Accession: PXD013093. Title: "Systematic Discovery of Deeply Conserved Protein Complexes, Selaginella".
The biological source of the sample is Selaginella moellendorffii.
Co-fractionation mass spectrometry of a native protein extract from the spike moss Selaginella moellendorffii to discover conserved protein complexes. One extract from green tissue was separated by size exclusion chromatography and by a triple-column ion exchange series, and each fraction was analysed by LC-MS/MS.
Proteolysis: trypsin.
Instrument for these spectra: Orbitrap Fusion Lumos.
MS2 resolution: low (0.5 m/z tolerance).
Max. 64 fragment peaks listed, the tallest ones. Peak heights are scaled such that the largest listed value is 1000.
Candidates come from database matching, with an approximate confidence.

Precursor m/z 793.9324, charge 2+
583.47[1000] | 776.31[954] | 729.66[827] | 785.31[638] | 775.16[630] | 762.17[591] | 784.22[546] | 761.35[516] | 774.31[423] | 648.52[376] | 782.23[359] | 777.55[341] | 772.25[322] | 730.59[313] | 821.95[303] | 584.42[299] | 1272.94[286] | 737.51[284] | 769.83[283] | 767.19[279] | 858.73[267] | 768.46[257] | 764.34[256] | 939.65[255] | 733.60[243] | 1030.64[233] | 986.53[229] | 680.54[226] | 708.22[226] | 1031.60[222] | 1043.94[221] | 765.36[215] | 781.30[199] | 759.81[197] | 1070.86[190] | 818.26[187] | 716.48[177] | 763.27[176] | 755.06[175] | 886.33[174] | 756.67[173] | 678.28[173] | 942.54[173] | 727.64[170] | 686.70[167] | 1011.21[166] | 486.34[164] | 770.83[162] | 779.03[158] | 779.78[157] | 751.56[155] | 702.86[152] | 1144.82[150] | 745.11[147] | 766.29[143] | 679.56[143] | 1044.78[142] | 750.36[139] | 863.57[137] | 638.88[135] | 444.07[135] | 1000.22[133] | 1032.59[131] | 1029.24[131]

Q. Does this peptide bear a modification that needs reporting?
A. Negative.

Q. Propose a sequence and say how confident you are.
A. ATAANDGKPLPLYQK
Estimated probability: 0.98

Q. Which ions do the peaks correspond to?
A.
648.52 y5
761.35 y6
858.73 y7
1043.94 y9
1272.94 y11
708.22 y13^2
729.66 b8
939.65 b10
583.47 b7-H2O
785.31 precursor-H2O^2
730.59 b8 iso1
1044.78 y9 iso1

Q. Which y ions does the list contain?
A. y5, y6, y7, y9, y11 and y13.